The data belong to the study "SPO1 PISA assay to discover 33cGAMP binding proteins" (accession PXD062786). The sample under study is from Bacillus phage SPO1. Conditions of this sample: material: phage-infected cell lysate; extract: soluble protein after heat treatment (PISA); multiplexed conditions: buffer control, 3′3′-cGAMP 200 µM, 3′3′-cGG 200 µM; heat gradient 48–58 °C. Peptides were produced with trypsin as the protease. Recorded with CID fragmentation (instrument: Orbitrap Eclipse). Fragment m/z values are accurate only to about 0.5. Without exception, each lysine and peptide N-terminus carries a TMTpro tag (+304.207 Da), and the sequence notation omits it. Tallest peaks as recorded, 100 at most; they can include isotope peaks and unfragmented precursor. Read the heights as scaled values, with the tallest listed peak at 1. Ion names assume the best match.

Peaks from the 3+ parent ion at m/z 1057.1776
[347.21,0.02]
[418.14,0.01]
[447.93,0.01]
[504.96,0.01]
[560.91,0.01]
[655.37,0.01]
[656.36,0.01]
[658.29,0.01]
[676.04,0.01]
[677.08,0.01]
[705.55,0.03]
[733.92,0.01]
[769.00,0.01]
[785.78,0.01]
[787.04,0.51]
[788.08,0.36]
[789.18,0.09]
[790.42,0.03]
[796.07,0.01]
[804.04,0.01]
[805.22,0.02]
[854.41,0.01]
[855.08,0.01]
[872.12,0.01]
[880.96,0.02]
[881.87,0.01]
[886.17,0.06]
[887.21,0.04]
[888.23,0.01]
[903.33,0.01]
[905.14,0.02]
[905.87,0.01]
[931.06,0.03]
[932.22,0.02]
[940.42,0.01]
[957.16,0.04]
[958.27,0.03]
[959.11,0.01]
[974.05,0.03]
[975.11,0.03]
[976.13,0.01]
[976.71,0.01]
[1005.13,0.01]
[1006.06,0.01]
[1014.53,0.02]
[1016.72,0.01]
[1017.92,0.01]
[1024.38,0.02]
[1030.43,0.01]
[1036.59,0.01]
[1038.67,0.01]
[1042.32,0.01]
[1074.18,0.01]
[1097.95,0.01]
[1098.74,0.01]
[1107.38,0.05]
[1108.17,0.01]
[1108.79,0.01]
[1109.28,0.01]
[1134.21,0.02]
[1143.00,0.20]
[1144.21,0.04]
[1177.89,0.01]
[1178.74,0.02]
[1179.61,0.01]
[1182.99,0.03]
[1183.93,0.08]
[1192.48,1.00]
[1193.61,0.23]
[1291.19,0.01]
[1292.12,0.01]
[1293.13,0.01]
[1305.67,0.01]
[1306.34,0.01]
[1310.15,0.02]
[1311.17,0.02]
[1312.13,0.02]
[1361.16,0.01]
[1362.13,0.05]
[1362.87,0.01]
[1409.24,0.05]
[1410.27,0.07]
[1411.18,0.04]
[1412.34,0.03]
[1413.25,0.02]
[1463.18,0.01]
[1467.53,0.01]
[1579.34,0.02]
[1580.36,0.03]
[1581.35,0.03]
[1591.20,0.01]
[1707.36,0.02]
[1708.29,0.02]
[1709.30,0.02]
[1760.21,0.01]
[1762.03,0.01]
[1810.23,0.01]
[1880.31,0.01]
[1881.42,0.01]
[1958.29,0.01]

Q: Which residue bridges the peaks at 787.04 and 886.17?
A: The difference is 99.13, which corresponds to valine (V), residue mass 99.07.

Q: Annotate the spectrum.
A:
| m/z | ion |
|---|---|
| 1192.48 | b20(2+) |
| 787.04 | y7 |
| 886.17 | y8 |
| 1409.24 | b10 |
| 957.16 | y9 |
| 887.21 | y8 iso1 |
| 931.06 | b15-18(2+) |
| 958.27 | y9 iso1 |
| 1182.99 | b20-18(2+) |
| 1311.17 | b9 iso1 |
| 1310.15 | b9 |
| 880.96 | y17(2+) |
| 1579.34 | b12 |

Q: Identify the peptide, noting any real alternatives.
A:
#1 LSSQDM(ox)DNVVGLQTAM(ox)GEAVPELTGDR (prob. 0.99)

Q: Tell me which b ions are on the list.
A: b9, b10, b12 and b20.

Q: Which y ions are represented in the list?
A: y7, y8, y9 and y17.

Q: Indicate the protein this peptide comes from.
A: Gp11.2 (11.2, B6V2P8), residues 374 to 400.